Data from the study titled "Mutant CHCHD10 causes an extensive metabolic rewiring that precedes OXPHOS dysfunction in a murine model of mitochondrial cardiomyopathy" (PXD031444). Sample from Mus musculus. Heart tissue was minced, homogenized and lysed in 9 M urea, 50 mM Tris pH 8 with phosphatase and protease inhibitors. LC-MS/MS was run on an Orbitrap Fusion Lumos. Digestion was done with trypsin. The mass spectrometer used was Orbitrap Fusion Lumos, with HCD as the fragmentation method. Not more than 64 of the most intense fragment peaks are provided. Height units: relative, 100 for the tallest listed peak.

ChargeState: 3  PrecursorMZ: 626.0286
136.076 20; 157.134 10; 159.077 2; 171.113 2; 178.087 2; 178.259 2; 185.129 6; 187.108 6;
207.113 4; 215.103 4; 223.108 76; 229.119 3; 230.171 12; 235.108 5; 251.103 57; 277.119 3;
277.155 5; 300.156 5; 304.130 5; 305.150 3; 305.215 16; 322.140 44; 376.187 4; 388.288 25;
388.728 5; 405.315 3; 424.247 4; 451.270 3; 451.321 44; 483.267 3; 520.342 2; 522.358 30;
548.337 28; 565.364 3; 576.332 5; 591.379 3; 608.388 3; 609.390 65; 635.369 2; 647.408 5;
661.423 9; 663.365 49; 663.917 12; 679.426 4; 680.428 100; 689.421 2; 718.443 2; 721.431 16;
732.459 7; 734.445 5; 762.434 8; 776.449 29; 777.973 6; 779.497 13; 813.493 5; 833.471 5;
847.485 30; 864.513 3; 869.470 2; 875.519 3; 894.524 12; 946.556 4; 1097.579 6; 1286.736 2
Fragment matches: 136.08 = Imm-Y, 157.13 = int(AL-CO), 159.08 = int(AS), 171.11 = int(VA), 185.13 = int(AL), 187.11 = int(DV-CO), 207.11 = int(YA-CO), 215.10 = int(DV), 223.11 = a2, 229.12 = int(LD), 235.11 = int(YA), 251.10 = b2, 300.16 = int(ALD), 304.13 = b3-H2O, 305.22 = whole tag, 322.14 = b3, 451.32 = y1, 483.27 = b6-NH3^2, 520.34 = int(DK[TMTpro]-CO), 522.36 = y2, 548.34 = int(DK[TMTpro]), 591.38 = y3-H2O, 609.39 = y3, 647.41 = int(K[TMTpro]DV), 661.42 = int(LDK[TMTpro]), 663.37 = int(DK[TMTpro]D), 663.92 = y7^2, 680.43 = y4, 718.44 = int(K[TMTpro]DVA), 721.43 = y8^2, 732.46 = int(ALDK[TMTpro]), 762.43 = int(DK[TMTpro]DV), 776.45 = int(LDK[TMTpro]D), 777.97 = y9^2, 779.50 = y5, 813.49 = y10^2, 894.52 = y6, 1097.58 = b7
Proposed peptide: SYALDK[TMTpro]DVASAK[TMTpro]
Assignment confidence: very high
Mass error: +2.2 ppm; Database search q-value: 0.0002; Source protein: Leucine-rich PPR motif-containing protein, mitochondrial (Lrpprc, Q6PB66); Residues: 1325-1336; Taxon: Mus musculus